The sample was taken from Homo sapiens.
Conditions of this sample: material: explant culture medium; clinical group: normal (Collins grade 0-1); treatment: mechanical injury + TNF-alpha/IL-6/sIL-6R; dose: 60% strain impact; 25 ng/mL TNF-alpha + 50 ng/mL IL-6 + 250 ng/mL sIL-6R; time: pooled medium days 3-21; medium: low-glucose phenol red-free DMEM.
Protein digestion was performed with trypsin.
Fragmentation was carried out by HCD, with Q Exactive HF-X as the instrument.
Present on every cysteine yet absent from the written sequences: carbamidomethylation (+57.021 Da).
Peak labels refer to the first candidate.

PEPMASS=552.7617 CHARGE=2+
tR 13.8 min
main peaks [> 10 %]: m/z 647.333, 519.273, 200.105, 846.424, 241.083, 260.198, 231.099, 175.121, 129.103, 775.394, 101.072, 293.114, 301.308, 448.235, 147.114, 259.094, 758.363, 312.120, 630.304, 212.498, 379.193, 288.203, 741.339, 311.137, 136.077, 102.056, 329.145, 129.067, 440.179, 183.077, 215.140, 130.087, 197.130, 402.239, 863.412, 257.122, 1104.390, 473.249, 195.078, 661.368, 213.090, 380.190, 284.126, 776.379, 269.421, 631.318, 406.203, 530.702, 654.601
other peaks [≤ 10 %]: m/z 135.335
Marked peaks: y1+ 175.12; y2+ 288.20; y3+ 448.24; y4+ 519.27; y5+ 647.33; y6+ 775.39; y7+ 846.42; b2+ 259.09; y5-NH3+ 630.30; y6-NH3+ 758.36; b2-H2O+ 241.08; b3-H2O+ 312.12; b4-H2O+ 440.18; a1+ 102.06; a2+ 231.10; internal-AQ 200.11; internal-EAQ-H2O 311.14; internal-EAQ 329.15; imm Q 101.07
Candidates, best first: {"EEAQQACLR": 0.99}
Precursor mass error: +5.3 ppm
Explained intensity: 57%